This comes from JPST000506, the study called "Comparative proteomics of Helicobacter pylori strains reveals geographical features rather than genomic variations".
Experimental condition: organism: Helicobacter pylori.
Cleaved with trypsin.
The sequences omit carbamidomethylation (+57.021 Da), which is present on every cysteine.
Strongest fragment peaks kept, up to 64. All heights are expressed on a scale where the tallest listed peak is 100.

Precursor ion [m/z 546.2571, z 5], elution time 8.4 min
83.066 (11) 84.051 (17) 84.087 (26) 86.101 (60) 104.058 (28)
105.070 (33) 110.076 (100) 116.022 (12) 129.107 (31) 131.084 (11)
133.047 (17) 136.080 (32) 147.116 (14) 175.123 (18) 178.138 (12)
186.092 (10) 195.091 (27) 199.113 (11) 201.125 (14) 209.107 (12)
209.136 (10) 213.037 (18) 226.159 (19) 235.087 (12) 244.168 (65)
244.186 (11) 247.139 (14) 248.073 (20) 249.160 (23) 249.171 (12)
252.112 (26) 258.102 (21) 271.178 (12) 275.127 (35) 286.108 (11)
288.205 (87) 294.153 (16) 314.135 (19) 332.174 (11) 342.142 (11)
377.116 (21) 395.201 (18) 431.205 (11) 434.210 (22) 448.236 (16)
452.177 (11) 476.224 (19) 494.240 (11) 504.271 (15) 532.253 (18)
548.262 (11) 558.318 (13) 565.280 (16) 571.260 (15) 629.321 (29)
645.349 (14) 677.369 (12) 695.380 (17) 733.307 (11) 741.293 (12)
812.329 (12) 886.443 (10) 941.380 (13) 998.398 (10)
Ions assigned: 147.116 = y1+ +K, 244.168 = y2+ +P, 558.318 = y6+, 695.380 = y7+ +H, 248.073 = b2+ +SC, 377.116 = b3+ +E, 741.293 = b6+ +LNH, 812.329 = b7+ +A, 941.380 = b8+ +E, 998.398 = b9+ +G, 226.159 = y2-H2O+, 677.369 = y7-H2O+
Sequence: SCELNHAEGCMVLGSLHHHGVGTPK
Conf.: strong, 90%
Other possibilities: n/a
Mods: only the fixed ones
Molecular formula: C113H179N37O36S3
Precursor mass error: +0.6 ppm
Intensity explained: 18%
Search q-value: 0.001
Protein: Beta-lactamase (hcpA, A0ABD7CBQ1)
Residues: 127-151
Order taken from the database: S1-C2, L4-H6, C10-H18, G20-T23